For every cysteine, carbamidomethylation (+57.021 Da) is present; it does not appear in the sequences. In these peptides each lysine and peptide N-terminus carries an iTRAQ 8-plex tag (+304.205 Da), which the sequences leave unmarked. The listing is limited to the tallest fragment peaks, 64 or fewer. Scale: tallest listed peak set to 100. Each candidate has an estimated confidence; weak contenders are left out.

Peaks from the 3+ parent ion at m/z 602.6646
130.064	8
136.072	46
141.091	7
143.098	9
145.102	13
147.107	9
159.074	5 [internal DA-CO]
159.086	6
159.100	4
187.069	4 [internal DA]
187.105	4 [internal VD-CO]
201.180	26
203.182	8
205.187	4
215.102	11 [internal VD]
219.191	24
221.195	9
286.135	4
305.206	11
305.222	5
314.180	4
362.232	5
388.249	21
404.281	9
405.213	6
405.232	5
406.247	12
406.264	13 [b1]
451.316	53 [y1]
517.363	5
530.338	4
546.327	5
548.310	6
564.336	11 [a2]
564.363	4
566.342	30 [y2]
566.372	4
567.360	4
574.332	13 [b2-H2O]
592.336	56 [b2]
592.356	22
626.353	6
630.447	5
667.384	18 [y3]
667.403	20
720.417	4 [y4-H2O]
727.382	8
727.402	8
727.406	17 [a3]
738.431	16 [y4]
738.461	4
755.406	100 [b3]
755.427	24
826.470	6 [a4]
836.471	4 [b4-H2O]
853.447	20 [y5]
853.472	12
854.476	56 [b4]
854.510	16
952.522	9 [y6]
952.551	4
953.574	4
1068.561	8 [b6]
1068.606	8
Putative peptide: TWYVVDATDK
Reliability: 0.99
Close rivals: none in contention
PTMs: only the fixed ones | Precursor error: -5.6 ppm | Intensity explained: 52% | Bonds covered: 9 of 9 | Neutral mass: 1804.972 Da

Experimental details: Taxonomy: Arachis hypogaea. Sample details: run type: fraction series; material: shell; extract: high-pH reversed-phase peptide fraction; itraq channels: mixed treatment conditions. Proteolytic enzyme: trypsin. MS instrument: TripleTOF 5600.